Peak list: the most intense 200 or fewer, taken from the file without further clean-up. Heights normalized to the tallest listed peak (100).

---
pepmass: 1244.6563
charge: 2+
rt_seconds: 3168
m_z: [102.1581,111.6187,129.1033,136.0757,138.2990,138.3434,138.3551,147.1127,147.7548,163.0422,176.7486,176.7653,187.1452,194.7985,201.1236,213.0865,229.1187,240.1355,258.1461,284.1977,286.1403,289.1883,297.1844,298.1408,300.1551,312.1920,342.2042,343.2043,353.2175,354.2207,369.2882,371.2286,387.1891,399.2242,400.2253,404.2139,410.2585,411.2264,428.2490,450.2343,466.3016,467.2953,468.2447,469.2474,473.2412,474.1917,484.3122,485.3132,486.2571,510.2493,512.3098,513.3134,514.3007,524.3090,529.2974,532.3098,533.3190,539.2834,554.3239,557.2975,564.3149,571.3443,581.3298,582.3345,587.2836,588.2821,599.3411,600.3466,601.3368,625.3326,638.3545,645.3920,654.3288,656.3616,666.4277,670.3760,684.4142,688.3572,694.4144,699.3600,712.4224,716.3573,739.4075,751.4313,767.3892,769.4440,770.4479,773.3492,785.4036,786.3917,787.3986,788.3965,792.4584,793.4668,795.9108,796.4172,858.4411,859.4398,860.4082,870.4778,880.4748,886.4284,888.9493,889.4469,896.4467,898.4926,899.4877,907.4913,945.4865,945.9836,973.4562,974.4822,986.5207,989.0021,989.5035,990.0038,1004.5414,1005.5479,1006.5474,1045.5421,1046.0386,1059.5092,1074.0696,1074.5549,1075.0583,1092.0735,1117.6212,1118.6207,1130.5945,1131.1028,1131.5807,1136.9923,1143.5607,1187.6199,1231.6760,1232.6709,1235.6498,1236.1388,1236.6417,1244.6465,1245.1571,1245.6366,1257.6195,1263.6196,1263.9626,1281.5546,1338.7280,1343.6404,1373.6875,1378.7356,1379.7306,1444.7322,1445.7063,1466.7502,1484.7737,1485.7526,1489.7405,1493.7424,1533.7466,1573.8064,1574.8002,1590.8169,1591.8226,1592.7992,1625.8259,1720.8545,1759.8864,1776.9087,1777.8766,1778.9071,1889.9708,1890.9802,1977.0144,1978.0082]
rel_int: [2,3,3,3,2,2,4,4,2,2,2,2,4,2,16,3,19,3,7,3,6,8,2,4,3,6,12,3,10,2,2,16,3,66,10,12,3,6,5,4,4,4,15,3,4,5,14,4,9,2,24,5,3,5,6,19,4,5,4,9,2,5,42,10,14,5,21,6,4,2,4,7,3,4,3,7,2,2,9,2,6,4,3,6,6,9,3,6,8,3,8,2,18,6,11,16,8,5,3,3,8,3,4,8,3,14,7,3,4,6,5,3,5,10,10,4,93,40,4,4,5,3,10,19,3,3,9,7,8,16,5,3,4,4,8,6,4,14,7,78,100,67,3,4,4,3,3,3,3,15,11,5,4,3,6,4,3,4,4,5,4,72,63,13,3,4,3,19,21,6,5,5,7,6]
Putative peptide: DIIGLSLGEPDFNIPDFIKDAAK
Confidence: 99%
Modified residues: none
Molecular formula: C114H178N26O36
Calculated monoisotopic mass: 2487.2897 Da
Precursor error: +3.4 ppm
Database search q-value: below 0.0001
Source protein: Aminotransferase (Celly_0638, F0RB71)
Protein's organism: Cellulophaga lytica
Neutral mass: 2487.298 Da
Residues whose order the peaks leave open: D1-I2
Matched peaks: [(1245.1571, "parent(2+) iso1"), (1004.5414, "y9"), (1244.6465, "parent(2+)"), (1590.8169, "y14"), (399.2242, "b4"), (1591.8226, "y14 iso1"), (581.3298, "b6-H2O"), (1005.5479, "y9 iso1"), (512.3098, "b5"), (599.3411, "b6"), (229.1187, "b2"), (532.3098, "y5"), (1776.9087, "y16"), (792.4584, "y7"), (796.4172, "y14(2+) iso1"), (201.1236, "a2"), (1131.1028, "y21(2+) iso1"), (371.2286, "a4"), (1378.7356, "y12"), (587.2836, "internal-PDFNI"), (1236.1388, "parent-NH3(2+)"), (898.4926, "b9"), (484.3122, "a5"), (404.2139, "y4"), (342.2042, "b3"), (795.9108, "y14(2+)"), (1379.7306, "y12 iso1"), (1074.0696, "y20(2+)"), (989.5035, "y18(2+) iso1"), (989.0021, "y18(2+)"), (400.2253, "b4 iso1"), (582.3345, "b6-H2O iso1"), (1117.6212, "y10"), (694.4144, "b7-H2O"), (769.4440, "b8"), (1231.6760, "y11"), (1130.5945, "y21(2+)"), (889.4469, "y16(2+) iso1"), (880.4748, "b9-H2O"), (787.3986, "y14-NH3(2+)"), (289.1883, "y3"), (1236.6417, "parent-NH3(2+) iso1"), (1118.6207, "y10 iso1"), (645.3920, "y6"), (899.4877, "b9 iso1"), (258.1461, "internal-GLS"), (1977.0144, "y18"), (1484.7737, "b14"), (1232.6709, "y11 iso1"), (945.9836, "y17(2+) iso1"), (1978.0082, "y18 iso1"), (793.4668, "y7 iso1"), (712.4224, "b7"), (600.3466, "b6 iso1"), (751.4313, "b8-H2O"), (588.2821, "internal-PDFNI iso1"), (1046.0386, "y19(2+) iso1"), (1573.8064, "y14-NH3"), (428.2490, "internal-IKDA"), (1889.9708, "y17"), (986.5207, "y9-H2O"), (1890.9802, "y17 iso1"), (571.3443, "a6"), (513.3134, "b5 iso1"), (1006.5474, "y9 iso2"), (1235.6498, "parent-H2O(2+)"), (147.1127, "y1"), (945.4865, "y17(2+)"), (1574.8002, "y14-NH3 iso1"), (1493.7424, "y13"), (1045.5421, "y19(2+)"), (888.9493, "y16(2+)"), (601.3368, "internal-PDFIK"), (473.2412, "internal-IPDF"), (716.3573, "internal-PDFIKD"), (485.3132, "a5 iso1"), (990.0038, "y18(2+) iso2"), (1257.6195, "b12"), (300.1551, "internal-LGE"), (770.4479, "b8 iso1"), (129.1033, "y1-H2O"), (907.4913, "y8"), (387.1891, "y4-NH3"), (343.2043, "b3 iso1"), (240.1355, "internal-GLS-H2O"), (1466.7502, "b14-H2O"), (514.3007, "y5-H2O"), (213.0865, "internal-PD"), (284.1977, "internal-IIG")]

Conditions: The study covers Cellulophaga lytica and Pseudosulfitobacter pseudonitzschiae. Recorded for this sample: material: cells from agar colonies; medium: RMAR agar (1.2% agar). The proteins were cleaved with trypsin. Acquired on Orbitrap Exploris 480 with HCD.